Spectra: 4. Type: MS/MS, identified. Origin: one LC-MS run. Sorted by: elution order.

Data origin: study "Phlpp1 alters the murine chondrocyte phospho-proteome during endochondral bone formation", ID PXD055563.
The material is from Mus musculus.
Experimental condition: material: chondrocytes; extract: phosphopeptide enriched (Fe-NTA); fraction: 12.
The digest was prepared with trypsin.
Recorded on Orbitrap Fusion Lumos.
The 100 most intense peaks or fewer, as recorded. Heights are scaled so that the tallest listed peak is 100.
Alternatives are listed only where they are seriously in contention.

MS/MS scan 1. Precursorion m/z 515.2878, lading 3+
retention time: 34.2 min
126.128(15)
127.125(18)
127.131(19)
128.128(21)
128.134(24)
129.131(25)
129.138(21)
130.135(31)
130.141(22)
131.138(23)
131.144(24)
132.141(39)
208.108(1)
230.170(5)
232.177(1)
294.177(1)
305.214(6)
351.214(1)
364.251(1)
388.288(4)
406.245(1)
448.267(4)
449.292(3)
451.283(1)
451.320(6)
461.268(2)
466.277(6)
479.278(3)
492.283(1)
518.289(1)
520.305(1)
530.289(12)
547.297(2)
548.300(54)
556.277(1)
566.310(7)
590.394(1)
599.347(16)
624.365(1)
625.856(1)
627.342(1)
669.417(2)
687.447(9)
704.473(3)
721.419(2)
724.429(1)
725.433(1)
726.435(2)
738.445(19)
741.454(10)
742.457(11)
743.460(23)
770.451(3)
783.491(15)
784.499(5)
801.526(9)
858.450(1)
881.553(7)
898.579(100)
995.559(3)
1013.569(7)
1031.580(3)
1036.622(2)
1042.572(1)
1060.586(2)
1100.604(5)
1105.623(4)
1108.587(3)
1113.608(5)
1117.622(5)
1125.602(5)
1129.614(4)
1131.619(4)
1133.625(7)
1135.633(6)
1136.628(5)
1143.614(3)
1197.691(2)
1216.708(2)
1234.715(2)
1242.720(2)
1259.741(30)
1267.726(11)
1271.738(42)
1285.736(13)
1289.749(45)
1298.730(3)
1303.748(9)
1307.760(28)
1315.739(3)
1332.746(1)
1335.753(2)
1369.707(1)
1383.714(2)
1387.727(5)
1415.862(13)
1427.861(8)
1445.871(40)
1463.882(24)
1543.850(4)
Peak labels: 451.320 -> y1 +K[TMTpro] | 704.473 -> y3 +PR | 801.526 -> y4 +P | 898.579 -> y5 +P | 479.278 -> b2 +[TMTpro]-SS | 590.394 -> y2-NH3 | 687.447 -> y3-NH3 | 881.553 -> y5-NH3 | 461.268 -> b2-H2O | 548.300 -> b3-H3PO4 | 995.559 -> b7-H3PO4 | 364.251 -> a1 | 451.283 -> a2 | 1543.850 -> precursor | 351.214 -> internal PPR | 448.267 -> internal PPPR | 305.214 -> whole tag | 126.128 -> tag reporter | 127.125 -> tag reporter | 127.131 -> tag reporter | 128.128 -> tag reporter | 128.134 -> tag reporter | 129.131 -> tag reporter | 129.138 -> tag reporter | 130.135 -> tag reporter | 130.141 -> tag reporter | 131.138 -> tag reporter | 131.144 -> tag reporter | 132.141 -> tag reporter
Proposed peptides:
#1 [TMTpro]-SSS[Phospho]PPPRK[TMTpro] | 0.95
PTMs: a TMTpro tag on the N-terminus, phosphorylation on S3 and a TMTpro tag on K8
Calculated mass: 1542.8416 Da
Share of listed intensity explained: 49%
From protein: Thyroid hormone receptor-associated protein 3 (Thrap3, Q569Z6)
Protein's organism: Mus musculus

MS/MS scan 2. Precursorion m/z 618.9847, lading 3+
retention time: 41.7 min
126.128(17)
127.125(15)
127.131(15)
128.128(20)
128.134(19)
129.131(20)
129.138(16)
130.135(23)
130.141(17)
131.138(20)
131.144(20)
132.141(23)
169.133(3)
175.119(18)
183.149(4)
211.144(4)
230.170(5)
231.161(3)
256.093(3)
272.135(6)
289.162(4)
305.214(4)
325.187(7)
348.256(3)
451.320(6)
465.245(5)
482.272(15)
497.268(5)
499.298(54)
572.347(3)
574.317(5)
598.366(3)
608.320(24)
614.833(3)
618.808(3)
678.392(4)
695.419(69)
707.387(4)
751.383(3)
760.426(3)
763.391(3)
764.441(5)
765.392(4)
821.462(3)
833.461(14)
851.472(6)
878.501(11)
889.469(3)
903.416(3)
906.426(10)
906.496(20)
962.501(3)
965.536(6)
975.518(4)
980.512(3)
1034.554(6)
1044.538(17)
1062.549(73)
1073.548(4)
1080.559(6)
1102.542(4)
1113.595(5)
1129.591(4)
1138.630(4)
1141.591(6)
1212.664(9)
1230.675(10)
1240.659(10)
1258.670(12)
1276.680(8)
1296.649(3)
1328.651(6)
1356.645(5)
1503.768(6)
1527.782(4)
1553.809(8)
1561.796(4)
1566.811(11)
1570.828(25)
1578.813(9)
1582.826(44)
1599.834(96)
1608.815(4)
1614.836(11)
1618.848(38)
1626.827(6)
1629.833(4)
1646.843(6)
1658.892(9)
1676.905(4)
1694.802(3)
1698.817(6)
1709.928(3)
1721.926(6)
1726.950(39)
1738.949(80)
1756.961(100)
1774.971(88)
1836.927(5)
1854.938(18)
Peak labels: 175.119 -> y1 +R | 289.162 -> y2 +N | 499.298 -> y4 +PL | 598.366 -> y5 +V | 695.419 -> y6 +P | 231.161 -> b1^2 +[TMTpro]-R | 906.496 -> b5 | 497.268 -> b6^2 +S | 1356.645 -> b9 +S[Phospho]PV | 272.135 -> y2-NH3 | 482.272 -> y4-NH3 | 678.392 -> y6-NH3 | 764.441 -> y7-H3PO4 | 851.472 -> y8-H3PO4 | 980.512 -> y9-H3PO4 | 1296.649 -> y12-H3PO4 | 572.347 -> b2-NH3 | 760.426 -> b4-NH3 | 889.469 -> b5-NH3 | 975.518 -> b6-H2O | 1062.549 -> b7-H3PO4 | 1258.670 -> b9-H3PO4 | 878.501 -> a5 | 1328.651 -> a9 | 1854.938 -> precursor | 325.187 -> internal PLN | 305.214 -> whole tag | 126.128 -> tag reporter | 127.125 -> tag reporter | 127.131 -> tag reporter | 128.128 -> tag reporter | 128.134 -> tag reporter | 129.131 -> tag reporter | 129.138 -> tag reporter | 130.135 -> tag reporter | 130.141 -> tag reporter | 131.138 -> tag reporter | 131.144 -> tag reporter | 132.141 -> tag reporter
Proposed peptides:
#1 [TMTpro]-RQSTESS[Phospho]PVPLNR | 0.98
PTMs: a TMTpro tag on the N-terminus and phosphorylation on S7
Calculated mass: 1853.9321 Da
Share of listed intensity explained: 41%
From protein: Bromodomain adjacent to zinc finger domain protein 1A (Baz1a, O88379)
Protein's organism: Mus musculus

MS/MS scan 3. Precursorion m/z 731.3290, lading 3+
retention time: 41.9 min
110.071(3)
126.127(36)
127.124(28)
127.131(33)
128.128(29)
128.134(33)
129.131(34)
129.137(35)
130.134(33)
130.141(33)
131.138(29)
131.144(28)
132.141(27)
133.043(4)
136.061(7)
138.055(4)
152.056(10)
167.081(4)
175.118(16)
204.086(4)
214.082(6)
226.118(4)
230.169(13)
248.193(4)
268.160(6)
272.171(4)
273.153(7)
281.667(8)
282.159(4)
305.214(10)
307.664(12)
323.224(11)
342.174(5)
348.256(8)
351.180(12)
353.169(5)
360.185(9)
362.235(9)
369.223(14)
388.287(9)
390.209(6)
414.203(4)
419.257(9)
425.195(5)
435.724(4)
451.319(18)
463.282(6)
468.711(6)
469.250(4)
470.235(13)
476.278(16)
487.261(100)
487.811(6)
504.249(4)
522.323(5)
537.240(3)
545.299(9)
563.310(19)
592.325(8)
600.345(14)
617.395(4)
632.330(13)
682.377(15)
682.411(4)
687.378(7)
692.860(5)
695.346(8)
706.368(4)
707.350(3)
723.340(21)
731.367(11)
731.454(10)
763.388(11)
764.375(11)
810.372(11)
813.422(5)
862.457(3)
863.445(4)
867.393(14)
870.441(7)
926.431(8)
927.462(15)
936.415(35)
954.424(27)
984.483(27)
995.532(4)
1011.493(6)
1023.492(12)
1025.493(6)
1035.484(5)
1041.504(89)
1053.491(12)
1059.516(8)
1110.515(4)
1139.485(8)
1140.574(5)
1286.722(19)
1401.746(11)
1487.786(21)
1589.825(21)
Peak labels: 175.118 -> y1 +R | 390.209 -> y3 +SQ | 487.261 -> y4 +P | 600.345 -> y5 +L | 687.378 -> y6 +S | 1139.485 -> y12 | 362.235 -> b1 +[TMTpro]-G | 419.257 -> b2 +G | 476.278 -> b3 +G | 563.310 -> b4 +S | 723.340 -> b5 +C[Carbamidomethyl] | 810.372 -> b6 +S | 867.393 -> b7 +G | 954.424 -> b8 +S | 1053.491 -> b9 +V | 1110.515 -> b10 +G | 469.250 -> y4-H2O | 470.235 -> y4-NH3 | 813.422 -> y8-H3PO4 | 870.441 -> y9-H3PO4 | 435.724 -> y9-H3PO4^2 | 927.462 -> y10-H3PO4 | 984.483 -> y11-H3PO4 | 1041.504 -> y12-H3PO4 | 1140.574 -> y13-H3PO4 | 545.299 -> b4-H2O | 936.415 -> b8-H2O | 1035.484 -> b9-H2O | 695.346 -> a5 | 926.431 -> a8 | 1025.493 -> a9 | 133.043 -> imm(C(cam)) | 305.214 -> whole tag | 126.127 -> tag reporter | 127.124 -> tag reporter | 127.131 -> tag reporter | 128.128 -> tag reporter | 128.134 -> tag reporter | 129.131 -> tag reporter | 129.137 -> tag reporter | 130.134 -> tag reporter | 130.141 -> tag reporter | 131.138 -> tag reporter | 131.144 -> tag reporter | 132.141 -> tag reporter
Proposed peptides:
#1 [TMTpro]-GGGSC[Carbamidomethyl]SGSVGGGGS[Phospho]GSLPSQR | 0.95
PTMs: a TMTpro tag on the N-terminus, carbamidomethylation on C5 and phosphorylation on S14
Calculated mass: 2190.9650 Da
Share of listed intensity explained: 68%
From protein: Protein CASC3 (Casc3, Q8K3W3)
Protein's organism: Mus musculus

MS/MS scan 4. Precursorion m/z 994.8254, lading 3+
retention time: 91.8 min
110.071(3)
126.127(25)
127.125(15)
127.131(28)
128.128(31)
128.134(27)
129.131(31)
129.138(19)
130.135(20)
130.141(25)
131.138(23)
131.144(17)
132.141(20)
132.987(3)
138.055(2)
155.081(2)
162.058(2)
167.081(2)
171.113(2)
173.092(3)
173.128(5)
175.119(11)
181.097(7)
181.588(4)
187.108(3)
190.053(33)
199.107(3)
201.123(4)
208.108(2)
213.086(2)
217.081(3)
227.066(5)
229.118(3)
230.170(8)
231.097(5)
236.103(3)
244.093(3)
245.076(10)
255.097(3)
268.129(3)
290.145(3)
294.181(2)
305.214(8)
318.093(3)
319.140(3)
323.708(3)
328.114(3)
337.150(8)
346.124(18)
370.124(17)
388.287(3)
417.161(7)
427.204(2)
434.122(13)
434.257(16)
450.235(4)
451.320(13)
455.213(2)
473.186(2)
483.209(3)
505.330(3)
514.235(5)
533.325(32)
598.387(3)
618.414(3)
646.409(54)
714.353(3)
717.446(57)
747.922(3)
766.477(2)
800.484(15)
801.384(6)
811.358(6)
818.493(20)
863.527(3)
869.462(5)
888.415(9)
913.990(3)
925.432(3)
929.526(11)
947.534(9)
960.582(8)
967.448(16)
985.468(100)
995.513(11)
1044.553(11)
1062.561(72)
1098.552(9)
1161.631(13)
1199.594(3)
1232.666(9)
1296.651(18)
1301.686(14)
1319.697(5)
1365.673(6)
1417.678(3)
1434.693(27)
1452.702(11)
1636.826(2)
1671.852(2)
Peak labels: 175.119 -> y1 +R | 290.145 -> y2 +D | 427.204 -> y3 +H | 514.235 -> y4 +S | 714.353 -> y6 +SL | 801.384 -> y7 +S | 888.415 -> y8 +S | 985.468 -> y9 +P | 1098.552 -> y10 +L | 1199.594 -> y11 +T | 1296.651 -> y12 +P | 434.257 -> b1 +[TMTpro]-E | 533.325 -> b2 +V | 646.409 -> b3 +I | 717.446 -> b4 +A | 818.493 -> b5 +T | 947.534 -> b6 +E | 1062.561 -> b7 +D | 1161.631 -> b8 +V | 1232.666 -> b9 +A | 1319.697 -> b10 +S | 967.448 -> y9-H2O | 1365.673 -> y13-H3PO4 | 1452.702 -> y14-H3PO4 | 800.484 -> b5-H2O | 929.526 -> b6-H2O | 1044.553 -> b7-H2O | 1301.686 -> b10-H2O | 505.330 -> a2 | 618.414 -> a3 | 155.081 -> internal AT-H2O | 171.113 -> internal VA | 173.092 -> internal AT | 173.128 -> internal SL-CO | 181.097 -> internal PT-H2O | 199.107 -> internal PT | 201.123 -> internal SL | 213.086 -> internal TE-H2O | 217.081 -> internal ED-CO | 227.066 -> internal ED-H2O | 231.097 -> internal TE | 245.076 -> internal ED | 328.114 -> internal TED-H2O | 346.124 -> internal TED | 417.161 -> internal ATED | 110.071 -> imm(H) | 305.214 -> whole tag | 126.127 -> tag reporter | 127.125 -> tag reporter | 127.131 -> tag reporter | 128.128 -> tag reporter | 128.134 -> tag reporter | 129.131 -> tag reporter | 129.138 -> tag reporter | 130.135 -> tag reporter | 130.141 -> tag reporter | 131.138 -> tag reporter | 131.144 -> tag reporter | 132.141 -> tag reporter
Proposed peptides:
#1 [TMTpro]-EVIATEDVASLSS[Phospho]PTLPSSSLSHDR | 0.90
#2 [TMTpro]-EVIATEDVASLS[Phospho]SPTLPSSSLSHDR | 0.05
PTMs: a TMTpro tag on the N-terminus and phosphorylation on S13
Calculated mass: 2981.4555 Da
Share of listed intensity explained: 80%
From protein: LIM domain only 7 (Lmo7, A0AAQ4VMW3)
Protein's organism: Mus musculus